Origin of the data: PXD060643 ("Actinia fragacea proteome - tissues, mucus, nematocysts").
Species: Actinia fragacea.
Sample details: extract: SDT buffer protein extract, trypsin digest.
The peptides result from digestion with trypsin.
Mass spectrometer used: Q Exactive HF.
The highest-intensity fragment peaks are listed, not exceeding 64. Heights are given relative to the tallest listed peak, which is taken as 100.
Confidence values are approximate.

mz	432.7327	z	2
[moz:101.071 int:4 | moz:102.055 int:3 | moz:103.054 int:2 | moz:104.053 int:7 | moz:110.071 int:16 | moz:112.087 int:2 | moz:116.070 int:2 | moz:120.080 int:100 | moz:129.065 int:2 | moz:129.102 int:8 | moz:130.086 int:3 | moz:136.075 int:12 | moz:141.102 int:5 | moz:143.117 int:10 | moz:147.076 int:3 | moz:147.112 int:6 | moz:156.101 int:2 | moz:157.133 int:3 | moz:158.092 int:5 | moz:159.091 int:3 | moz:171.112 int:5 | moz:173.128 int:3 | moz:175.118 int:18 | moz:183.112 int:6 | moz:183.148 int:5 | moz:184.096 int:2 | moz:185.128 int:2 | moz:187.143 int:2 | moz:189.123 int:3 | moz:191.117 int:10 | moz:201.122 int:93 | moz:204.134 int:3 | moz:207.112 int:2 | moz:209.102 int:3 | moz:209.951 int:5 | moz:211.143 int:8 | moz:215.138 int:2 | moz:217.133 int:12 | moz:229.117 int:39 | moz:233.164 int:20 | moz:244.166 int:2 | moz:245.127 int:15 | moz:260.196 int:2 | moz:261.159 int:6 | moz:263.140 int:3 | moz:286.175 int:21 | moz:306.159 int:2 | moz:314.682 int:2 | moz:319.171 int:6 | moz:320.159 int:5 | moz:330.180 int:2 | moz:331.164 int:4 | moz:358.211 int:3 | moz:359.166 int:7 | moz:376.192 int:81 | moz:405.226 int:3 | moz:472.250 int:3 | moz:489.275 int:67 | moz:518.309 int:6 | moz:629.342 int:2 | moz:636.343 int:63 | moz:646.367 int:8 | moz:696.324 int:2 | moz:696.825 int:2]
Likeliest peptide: DLFLGGSR
Est. probability: 98%
Explained intensity: 50% | Cleavages seen: 3 of 7 | From protein: chitinase (LOC116307000, A0A6P8J0J2) | Residues: 148-155 | Observed mass: 863.451 Da
Matched peaks: 175.12 y1+; 319.17 y3+; 636.34 y6+; 229.12 b2+; 158.09 y1-NH3+; 359.17 y4-NH3+; 472.25 y5-NH3+; 201.12 a2+; 143.12 int. LG-CO; 171.11 int. LG; 233.16 int. LF-CO; 261.16 int. LF; 112.09 R-NH3 immonium; 120.08 F immonium